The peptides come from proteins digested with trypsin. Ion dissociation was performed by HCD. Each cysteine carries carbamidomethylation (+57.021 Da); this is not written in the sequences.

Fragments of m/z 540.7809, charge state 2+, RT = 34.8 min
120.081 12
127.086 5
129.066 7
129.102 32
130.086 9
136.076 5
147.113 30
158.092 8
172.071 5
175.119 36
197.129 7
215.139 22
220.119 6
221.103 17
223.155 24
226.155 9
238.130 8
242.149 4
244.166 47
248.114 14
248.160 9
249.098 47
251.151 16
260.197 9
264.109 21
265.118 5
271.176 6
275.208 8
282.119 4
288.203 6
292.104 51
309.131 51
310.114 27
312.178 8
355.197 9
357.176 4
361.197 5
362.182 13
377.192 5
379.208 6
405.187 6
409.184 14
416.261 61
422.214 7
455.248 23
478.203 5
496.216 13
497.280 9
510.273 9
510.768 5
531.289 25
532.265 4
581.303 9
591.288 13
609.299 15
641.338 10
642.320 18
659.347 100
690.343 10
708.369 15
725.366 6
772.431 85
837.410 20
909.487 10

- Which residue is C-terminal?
  Arginine, i.e. R.

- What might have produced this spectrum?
  [Carbamyl]-QHIQDGALR
Posterior probability: 99%
Other possibilities: none found

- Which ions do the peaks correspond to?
  m/z 129.066: GA internal
m/z 158.092: y1-NH3
m/z 172.071: b1
m/z 175.119: y1
m/z 223.155: HI-CO internal
m/z 242.149: IQ internal
m/z 251.151: HI internal
m/z 271.176: y2-NH3
m/z 288.203: y2
m/z 292.104: b2-NH3
m/z 309.131: b2
m/z 357.176: IQD internal
m/z 379.208: HIQ internal
m/z 405.187: b3-NH3
m/z 416.261: y4
m/z 422.214: b3
m/z 455.248: y8 2+
m/z 531.289: y5
m/z 532.265: p-NH3 2+
m/z 641.338: y6-H2O
m/z 642.320: y6-NH3
m/z 659.347: y6
m/z 772.431: y7
m/z 909.487: y8

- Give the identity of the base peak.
  m/z: 659.347 | Ion: y6 | Description: the last 6 residues (QDGALR), charge 1+

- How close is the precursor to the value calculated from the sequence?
  The theoretical value, m/z 540.7809, yields a relative error of 0.0 ppm.

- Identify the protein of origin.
  Mannosyl-oligosaccharide glucosidase (MOGS, Q13724), residues 159 to 167.